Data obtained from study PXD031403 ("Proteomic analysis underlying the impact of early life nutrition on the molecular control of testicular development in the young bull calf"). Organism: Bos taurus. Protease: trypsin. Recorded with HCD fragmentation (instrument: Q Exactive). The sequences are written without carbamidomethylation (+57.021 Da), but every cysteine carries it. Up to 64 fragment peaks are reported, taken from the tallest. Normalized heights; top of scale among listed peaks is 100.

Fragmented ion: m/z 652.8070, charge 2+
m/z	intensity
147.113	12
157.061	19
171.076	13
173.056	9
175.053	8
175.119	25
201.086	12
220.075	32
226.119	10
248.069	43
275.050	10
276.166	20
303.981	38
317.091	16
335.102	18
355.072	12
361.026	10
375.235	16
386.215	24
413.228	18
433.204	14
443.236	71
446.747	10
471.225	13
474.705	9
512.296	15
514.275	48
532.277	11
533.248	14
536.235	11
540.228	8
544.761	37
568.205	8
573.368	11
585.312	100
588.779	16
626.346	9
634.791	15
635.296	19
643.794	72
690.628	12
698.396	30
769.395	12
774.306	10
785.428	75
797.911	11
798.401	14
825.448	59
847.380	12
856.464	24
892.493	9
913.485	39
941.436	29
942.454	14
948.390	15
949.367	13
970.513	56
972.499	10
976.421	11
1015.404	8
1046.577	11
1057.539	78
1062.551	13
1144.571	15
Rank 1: CSSGGASLAAGPGGR - very strong, 99%
PTMs: only the fixed ones; Molecular formula: C50H85N19O20S; Calculated mass: 1303.5939 Da; Error: +4.3 ppm; Intensity explained: 53%; From protein: MAP7 domain containing 2 (MAP7D2, A0AAA9SFZ5); Residues: 147-161; Protein's organism: Bos taurus; Measured neutral mass: 1303.599 Da
Assigned peaks: 175.119 (y1); 220.075 (a2); 226.119 (int. AGP); 248.069 (b2); 317.091 (b3-H2O); 335.102 (b3); 386.215 (y4); 443.236 (y5); 514.275 (y6); 585.312 (y7); 643.794 (parent-H2O++); 698.396 (y8); 785.428 (y9); 856.464 (y10); 913.485 (y11); 970.513 (y12); 1057.539 (y13); 1144.571 (y14)